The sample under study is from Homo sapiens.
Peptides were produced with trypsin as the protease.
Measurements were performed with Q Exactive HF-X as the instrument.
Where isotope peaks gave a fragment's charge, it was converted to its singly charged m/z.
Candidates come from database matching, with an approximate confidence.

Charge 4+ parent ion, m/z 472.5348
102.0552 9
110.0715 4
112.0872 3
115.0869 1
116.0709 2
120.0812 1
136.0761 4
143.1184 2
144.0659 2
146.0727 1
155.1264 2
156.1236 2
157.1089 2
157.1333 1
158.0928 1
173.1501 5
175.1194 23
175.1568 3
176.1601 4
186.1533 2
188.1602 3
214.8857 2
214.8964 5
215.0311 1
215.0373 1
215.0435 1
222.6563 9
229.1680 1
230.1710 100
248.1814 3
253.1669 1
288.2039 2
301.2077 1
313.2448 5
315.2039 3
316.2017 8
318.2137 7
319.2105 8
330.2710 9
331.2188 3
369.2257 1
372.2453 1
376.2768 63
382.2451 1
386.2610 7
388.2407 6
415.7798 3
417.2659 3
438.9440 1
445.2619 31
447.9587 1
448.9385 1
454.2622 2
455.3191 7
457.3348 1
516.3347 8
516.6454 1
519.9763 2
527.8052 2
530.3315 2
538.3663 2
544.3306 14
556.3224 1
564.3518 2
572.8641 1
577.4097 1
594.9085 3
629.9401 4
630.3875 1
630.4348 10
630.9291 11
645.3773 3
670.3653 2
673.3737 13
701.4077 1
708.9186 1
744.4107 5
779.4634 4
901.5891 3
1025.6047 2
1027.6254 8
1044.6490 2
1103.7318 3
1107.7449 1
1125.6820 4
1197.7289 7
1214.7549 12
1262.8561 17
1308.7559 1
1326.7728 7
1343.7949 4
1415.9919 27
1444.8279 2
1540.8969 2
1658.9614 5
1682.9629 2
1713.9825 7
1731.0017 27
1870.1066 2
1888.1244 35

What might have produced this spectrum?
1. [+229.1629]-TGGVEAVK[+229.1629]NELRR [99%]

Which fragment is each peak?
175.1194 = y1+; 222.6563 = y3++; 1044.6490 = y6+; 1214.7549 = y8+; 1343.7949 = y9+; 331.2188 = b1+; 388.2407 = b2+; 445.2619 = b3+; 544.3306 = b4+; 673.3737 = b5+; 744.4107 = b6+; 157.1089 = y1-H2O+; 158.0928 = y1-NH3+; 556.3224 = y4-NH3+; 670.3653 = y5-NH3+; 1027.6254 = y6-NH3+; 1197.7289 = y8-NH3+; 1326.7728 = y9-NH3+; 417.2659 = a3+; 516.3347 = a4+; 645.3773 = a5+; 102.0552 = E immonium; 112.0872 = R-NH3 immonium; 230.1710 = cleaved tag

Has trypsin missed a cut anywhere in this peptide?
2 missed: after K8 and R12.

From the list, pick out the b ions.
b1, b2, b3, b4, b5 and b6.